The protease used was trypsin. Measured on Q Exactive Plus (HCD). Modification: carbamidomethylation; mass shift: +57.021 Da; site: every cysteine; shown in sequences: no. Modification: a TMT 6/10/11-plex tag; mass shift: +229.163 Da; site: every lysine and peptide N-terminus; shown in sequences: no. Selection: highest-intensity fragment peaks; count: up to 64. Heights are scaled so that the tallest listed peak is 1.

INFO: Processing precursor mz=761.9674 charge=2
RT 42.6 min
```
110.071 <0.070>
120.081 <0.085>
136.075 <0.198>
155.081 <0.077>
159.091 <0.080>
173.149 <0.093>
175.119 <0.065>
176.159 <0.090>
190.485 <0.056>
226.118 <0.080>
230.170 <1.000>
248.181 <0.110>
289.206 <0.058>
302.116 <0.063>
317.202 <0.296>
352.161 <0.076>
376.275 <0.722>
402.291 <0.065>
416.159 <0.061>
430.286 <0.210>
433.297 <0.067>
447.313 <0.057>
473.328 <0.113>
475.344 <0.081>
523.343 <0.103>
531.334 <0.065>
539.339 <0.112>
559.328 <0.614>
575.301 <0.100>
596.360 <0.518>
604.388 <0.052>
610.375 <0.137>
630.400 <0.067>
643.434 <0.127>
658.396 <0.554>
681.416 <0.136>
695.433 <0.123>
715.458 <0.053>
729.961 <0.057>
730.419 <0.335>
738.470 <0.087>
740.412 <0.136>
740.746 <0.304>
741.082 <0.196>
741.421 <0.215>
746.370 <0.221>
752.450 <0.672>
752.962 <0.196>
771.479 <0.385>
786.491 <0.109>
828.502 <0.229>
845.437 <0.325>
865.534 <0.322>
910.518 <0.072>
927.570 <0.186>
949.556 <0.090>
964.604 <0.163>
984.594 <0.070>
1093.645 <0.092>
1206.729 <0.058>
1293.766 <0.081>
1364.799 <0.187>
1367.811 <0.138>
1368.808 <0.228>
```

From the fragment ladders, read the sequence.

A precursor at m/z 761.9674 with charge 2+ means a neutral mass of 1521.920 Da.

Series: y; read from: C-terminus; start: water plus a proton (19.018):
y1 376.275: +357.257 = K(+229.16)
y2 539.339: +163.064 = Y
y3 596.360: +57.021 = G
y4 695.433: +99.073 = V
y5 752.450: +57.017 = G
y6 865.534: +113.084 = L/I
y7 964.604: +99.070 = V
y8 1093.645: +129.041 = E
y9 1206.729: +113.084 = L/I
From the last y ion to the intact peptide (MH+): 316.20 = S with the terminal +229.16

Starting from a proton (1.007), the b series reads from the N-terminus:
b1 317.202: +316.195 = S with the terminal +229.16
b2 430.286: +113.084 = L/I
b3 559.328: +129.042 = E
b4 658.396: +99.068 = V
b5 771.479: +113.083 = L/I
b6 828.502: +57.023 = G
b7 927.570: +99.068 = V
b8 984.594: +57.024 = G
Taking water and the last b ion from MH+ leaves 520.32 = a gap consistent with K(+229.16) + Y

The matching peptide is SLEVIGVGYK; 1521.917 Da is its calculated mass. The mass differences alone cannot distinguish L from I.

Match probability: 99%
Fragment matches: y1 = 376.275, y2 = 539.339, y3 = 596.360, y4 = 695.433, y5 = 752.450, y6 = 865.534, y7 = 964.604, y8 = 1093.645, y9 = 1206.729, b1 = 317.202, b2 = 430.286, b3 = 559.328, b4 = 658.396, b5 = 771.479, b6 = 828.502, b7 = 927.570, b8 = 984.594, a1 = 289.206, a2 = 402.291, a3 = 531.334, a4 = 630.400, prec-H2O 2+ = 752.962, imm. Y = 136.075, whole tag = 230.170